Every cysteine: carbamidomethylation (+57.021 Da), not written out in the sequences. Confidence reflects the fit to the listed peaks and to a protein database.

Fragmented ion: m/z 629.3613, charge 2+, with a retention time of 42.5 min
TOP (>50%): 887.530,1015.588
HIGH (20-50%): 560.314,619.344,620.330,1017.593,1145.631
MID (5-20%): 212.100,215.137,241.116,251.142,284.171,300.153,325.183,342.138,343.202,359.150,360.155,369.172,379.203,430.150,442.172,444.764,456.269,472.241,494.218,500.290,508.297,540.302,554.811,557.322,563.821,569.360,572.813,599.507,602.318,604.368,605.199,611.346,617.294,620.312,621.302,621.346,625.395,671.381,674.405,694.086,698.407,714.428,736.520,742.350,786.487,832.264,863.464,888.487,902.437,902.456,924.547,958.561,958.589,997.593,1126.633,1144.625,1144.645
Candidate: IEGATLLYIHK, 99%
PTMs: none
Molecular formula: C59H96N14O16
Theoretical neutral mass: 1256.7129 Da
Mass error: -3.8 ppm
Explained intensity: 39%
Bond coverage: 7 of 10
Protein's organism: Homo sapiens
Measured neutral mass: 1256.708 Da
Stretches of unproven order: Y8-I9, H10-K11
Ions assigned: 215.137 (a2), 284.171 (y2), 300.153 (b3), 472.241 (b5), 508.297 (y9++), 560.314 (y4), 563.821 (y10-H2O++), 572.813 (y10++), 698.407 (b7), 786.487 (y6), 887.530 (y7), 958.561 (y8), 997.593 (y9-H2O), 1015.588 (y9), 1126.633 (y10-H2O), 1144.645 (y10)

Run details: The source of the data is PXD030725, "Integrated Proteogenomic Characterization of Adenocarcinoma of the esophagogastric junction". The sample was prepared from Homo sapiens. Conditions of this sample: material: esophagogastric junction tissue. The enzyme used for digestion was trypsin. Instrument of acquisition: autoflex.